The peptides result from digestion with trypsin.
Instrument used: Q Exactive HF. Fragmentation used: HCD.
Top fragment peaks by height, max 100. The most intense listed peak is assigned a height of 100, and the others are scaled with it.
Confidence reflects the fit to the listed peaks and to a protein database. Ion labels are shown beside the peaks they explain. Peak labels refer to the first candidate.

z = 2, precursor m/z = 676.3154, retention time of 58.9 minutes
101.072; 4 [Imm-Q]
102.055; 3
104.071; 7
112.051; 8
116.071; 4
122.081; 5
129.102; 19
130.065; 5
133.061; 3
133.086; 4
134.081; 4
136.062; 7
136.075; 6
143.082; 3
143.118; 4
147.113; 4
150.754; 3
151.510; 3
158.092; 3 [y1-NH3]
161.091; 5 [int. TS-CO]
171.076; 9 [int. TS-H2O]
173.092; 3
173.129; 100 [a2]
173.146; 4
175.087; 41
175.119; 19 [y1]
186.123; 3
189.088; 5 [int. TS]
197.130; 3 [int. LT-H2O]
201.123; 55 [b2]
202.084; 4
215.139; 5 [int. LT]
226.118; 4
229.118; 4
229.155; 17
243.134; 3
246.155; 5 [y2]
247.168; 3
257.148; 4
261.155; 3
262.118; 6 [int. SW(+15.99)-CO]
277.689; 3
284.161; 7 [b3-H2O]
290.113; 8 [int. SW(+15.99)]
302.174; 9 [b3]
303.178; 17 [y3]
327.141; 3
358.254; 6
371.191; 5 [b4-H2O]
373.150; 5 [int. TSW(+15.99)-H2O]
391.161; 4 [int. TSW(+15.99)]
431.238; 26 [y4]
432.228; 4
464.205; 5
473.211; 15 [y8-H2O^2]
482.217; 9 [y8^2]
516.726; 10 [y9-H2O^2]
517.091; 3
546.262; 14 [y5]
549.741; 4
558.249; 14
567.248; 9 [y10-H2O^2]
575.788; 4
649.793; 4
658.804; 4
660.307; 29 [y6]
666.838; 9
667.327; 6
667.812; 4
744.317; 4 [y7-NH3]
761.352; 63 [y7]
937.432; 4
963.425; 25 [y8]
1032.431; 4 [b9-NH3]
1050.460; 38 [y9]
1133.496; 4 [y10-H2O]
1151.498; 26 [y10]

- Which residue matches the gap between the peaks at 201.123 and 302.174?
  Difference 101.051, in line with threonine (T) (residue mass 101.048).

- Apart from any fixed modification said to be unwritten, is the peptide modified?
  Yes. To report: oxidation on W5.

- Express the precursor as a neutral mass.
  1350.616 Da, which is the difference m/z − 1.00728 multiplied by 2.

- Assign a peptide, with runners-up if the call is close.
  SLTSW(+15.99)TNDQGAR (prob. 0.90)

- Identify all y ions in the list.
  y1, y2, y3, y4, y5, y6, y7, y8, y9 and y10.